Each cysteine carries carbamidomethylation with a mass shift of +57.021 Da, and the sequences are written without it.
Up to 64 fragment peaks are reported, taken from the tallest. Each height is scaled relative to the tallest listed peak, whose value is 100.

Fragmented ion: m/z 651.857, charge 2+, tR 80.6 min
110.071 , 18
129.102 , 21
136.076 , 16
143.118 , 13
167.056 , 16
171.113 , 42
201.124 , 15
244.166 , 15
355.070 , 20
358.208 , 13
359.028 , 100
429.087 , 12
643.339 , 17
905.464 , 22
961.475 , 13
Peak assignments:
- 171.113: b2
- 905.464: y8
- 129.102: y1-18
- 643.339: y6
- 136.076: imm Y
- 244.166: y2
- 143.118: a2
- 358.208: y3
Candidate: VAVQYVDVANPK, probability 0.90
PTMs: none | Monoisotopic mass: 1301.6980 Da | Explained intensity: 45% | Backbone bonds with an ion: 5 of 11 | Protein match: mRNA export factor rae-1 (rae-1, Q93454) | Protein's organism: Caenorhabditis elegans | Stretches of unproven order: V1-A2, V3-Q4, Y5-V6, D7-A9, P11-K12

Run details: Species of origin: Caenorhabditis elegans. Recorded for this sample: material: whole animals, neuronal proteins labelled by TurboID; genotype: pan-neuronal pkc-1(A160E) gain of function; pan-neuronal TurboID; time: young adult; extract: streptavidin-enriched proteins, total peptides. Cleaved with trypsin. MS instrument: Q Exactive HF | fragmentation: HCD.